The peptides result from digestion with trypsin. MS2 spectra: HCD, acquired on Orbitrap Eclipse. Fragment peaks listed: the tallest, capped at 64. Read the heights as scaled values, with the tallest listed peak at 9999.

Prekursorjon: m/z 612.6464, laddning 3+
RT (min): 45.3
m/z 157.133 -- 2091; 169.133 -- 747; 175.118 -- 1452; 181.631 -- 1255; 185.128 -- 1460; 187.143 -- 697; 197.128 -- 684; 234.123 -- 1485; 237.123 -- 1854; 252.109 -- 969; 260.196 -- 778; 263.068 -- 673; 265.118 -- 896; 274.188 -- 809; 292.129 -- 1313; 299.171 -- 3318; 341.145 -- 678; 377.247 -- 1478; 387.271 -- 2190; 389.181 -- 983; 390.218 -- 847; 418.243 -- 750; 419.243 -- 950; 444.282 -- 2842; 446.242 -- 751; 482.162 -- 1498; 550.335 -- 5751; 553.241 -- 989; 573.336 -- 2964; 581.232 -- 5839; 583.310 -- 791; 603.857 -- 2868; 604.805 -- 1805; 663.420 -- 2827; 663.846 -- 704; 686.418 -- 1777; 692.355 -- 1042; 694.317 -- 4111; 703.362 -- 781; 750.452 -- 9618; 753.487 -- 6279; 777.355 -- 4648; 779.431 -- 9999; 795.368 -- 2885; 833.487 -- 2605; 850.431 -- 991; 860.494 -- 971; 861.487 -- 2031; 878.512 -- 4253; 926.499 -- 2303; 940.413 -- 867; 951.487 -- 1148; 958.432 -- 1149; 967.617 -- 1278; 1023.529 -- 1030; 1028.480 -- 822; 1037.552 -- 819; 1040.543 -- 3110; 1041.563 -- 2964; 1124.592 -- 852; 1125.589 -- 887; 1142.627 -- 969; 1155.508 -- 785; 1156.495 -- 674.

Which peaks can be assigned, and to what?
175.118 = y1 +R; 274.188 = y2 +V; 387.271 = y3 +I; 550.335 = y4 +Y; 663.420 = y5 +L; 750.452 = y6 +S; 878.512 = y7 +Q; 1041.563 = y8 +Y; 1142.627 = y9 +T; 252.109 = b2 +NH; 482.162 = b4 +DD; 581.232 = b5 +V; 694.317 = b6 +I; 795.368 = b7 +T; 958.432 = b8 +Y; 860.494 = y7-H2O; 861.487 = y7-NH3; 1125.589 = y9-NH3; 777.355 = b7-H2O; 389.181 = b7-H2O²⁺; 940.413 = b8-H2O; 1155.508 = b10-H2O; 1156.495 = b10-NH3; 553.241 = a5; 237.123 = int TY-CO; 265.118 = int TY; 292.129 = int YQ

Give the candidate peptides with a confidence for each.
NHDDVITYQSLYIVR
Confidence: 0.99

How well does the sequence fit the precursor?
That is an error of -2.2 ppm, since the calculated m/z is 612.6477.